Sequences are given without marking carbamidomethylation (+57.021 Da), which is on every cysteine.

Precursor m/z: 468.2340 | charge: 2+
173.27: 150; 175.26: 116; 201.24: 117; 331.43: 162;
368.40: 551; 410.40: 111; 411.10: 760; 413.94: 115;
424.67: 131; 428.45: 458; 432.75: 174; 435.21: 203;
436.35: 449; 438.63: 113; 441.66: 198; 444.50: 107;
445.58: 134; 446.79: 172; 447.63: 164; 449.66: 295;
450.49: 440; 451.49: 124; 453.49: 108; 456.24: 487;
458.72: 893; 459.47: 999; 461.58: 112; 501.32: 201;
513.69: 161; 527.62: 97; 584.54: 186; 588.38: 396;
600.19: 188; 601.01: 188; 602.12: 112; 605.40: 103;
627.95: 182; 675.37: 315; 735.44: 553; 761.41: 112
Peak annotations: a2 173.27, y1 175.26, b2 201.24, y3 331.43, y6++ 368.40, y5 588.38, b5 605.40, y6 735.44, b7 761.41
First choice: SLM[Oxidation]EQGVR (near certain)
Modifications: oxidation on M3
Molecular formula: C37H66N12O14S
Theoretical neutral mass: 934.4542 Da
Precursor mass error: -0.8 ppm
Matched intensity: 21%
Cleavages seen: 4 of 7
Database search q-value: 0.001
Source protein: Fermitin family-like protein 2 (CGI_10011808, K1QAR9)
Protein positions: 275-282
Precursor neutral mass: 934.453 Da
Stretches of unproven order: S1-L2, E4-Q5, G6-V7

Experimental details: Derived from Magallana gigas. Experimental condition: material: gill mitochondria; extract: phosphoprotein-enriched mitochondrial proteins. The peptides come from proteins digested with trypsin. Fragment m/z values are accurate only to about 0.5.